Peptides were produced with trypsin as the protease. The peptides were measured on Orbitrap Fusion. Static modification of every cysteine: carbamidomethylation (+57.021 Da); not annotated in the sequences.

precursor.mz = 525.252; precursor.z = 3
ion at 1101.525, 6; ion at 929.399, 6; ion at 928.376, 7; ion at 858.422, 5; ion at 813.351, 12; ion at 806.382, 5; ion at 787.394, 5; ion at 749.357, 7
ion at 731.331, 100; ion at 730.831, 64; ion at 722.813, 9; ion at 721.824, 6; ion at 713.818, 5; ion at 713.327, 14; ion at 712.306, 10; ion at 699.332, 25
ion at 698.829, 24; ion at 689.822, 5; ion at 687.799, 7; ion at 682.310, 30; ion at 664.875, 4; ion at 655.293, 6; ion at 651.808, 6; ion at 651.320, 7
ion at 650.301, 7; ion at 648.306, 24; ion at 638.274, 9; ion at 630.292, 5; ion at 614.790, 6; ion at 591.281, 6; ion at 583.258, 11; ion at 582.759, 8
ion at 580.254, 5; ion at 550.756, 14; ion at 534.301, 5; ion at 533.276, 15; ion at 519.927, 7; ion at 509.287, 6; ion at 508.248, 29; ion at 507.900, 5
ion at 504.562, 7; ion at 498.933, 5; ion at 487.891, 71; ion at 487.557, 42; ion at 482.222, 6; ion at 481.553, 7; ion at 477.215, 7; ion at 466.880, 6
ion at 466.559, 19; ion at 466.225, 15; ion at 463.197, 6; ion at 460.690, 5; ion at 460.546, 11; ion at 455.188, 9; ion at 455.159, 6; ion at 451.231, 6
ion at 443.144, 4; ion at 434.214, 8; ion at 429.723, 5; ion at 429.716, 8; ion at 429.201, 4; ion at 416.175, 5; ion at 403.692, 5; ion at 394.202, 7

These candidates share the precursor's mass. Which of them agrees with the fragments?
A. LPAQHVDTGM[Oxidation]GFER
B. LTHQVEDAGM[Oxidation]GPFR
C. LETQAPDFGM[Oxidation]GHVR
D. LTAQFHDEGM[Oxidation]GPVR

Candidate A.

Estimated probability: 0.99
Identified fragments: 434.214 is PAQH internal, 451.231 is y3, 487.557 is y13+++, 487.891 is y13+++ isotope, 508.248 is y4, 550.756 is y10-CH4SO++, 582.759 is y10++, 583.258 is y10++ isotope, 638.274 is y11-NH3++, 648.306 is y6-CH4SO, 650.301 is y12-CH4SO++, 655.293 is y5, 682.310 is y12++, 698.829 is y13-CH4SO++, 699.332 is y13-CH4SO++ isotope, 712.306 is y6, 721.824 is y13-H2O++, 730.831 is y13++, 731.331 is y13++ isotope, 749.357 is y7-CH4SO, 813.351 is y7, 928.376 is y8